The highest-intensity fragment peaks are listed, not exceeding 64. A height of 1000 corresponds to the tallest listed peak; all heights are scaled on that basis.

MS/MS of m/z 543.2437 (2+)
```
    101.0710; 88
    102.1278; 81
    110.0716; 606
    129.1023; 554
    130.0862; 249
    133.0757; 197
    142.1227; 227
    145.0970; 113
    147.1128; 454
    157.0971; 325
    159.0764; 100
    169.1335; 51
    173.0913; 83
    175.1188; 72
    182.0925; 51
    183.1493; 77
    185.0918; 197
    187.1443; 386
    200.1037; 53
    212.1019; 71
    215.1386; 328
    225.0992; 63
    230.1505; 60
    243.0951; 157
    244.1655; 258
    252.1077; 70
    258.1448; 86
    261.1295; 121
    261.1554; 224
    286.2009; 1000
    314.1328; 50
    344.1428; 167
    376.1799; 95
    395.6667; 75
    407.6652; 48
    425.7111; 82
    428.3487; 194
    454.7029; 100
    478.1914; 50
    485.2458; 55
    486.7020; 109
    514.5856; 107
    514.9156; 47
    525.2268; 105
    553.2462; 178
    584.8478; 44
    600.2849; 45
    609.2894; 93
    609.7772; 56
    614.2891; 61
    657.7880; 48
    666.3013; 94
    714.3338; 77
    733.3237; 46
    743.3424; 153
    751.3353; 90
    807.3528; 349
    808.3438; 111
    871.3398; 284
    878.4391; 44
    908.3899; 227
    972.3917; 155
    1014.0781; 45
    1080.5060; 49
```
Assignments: y1 at 147.1128, y5 at 553.2462, y7^2+ at 407.6652, y8 at 871.3398, y9 at 972.3917, y9^2+ at 486.7020, b2 at 215.1386, y1-H2O at 129.1023, y1-NH3 at 130.0862, y2-NH3 at 261.1295, y8-CH4SO at 807.3528, y9-CH4SO at 908.3899, y9-CH4SO^2+ at 454.7029, y9-NH3^2+ at 478.1914, a2 at 187.1443, a3 at 244.1655
What it could be:
- ITGNM[+15.9949]GM[+15.9949]AMK: tentative, 55%
- ITGNM[+15.9949]GMAM[+15.9949]K: tentative, 40%
Measured neutral mass: 1084.473 Da

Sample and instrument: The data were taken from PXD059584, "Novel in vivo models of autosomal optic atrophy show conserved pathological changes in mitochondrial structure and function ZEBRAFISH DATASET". Sample species: Danio rerio. Sample details: material: larval heads. For digestion, trypsin was used. The instrument in this experiment was Q Exactive. Processing: isotope clusters collapsed and converted to charge 1; other peaks left as measured.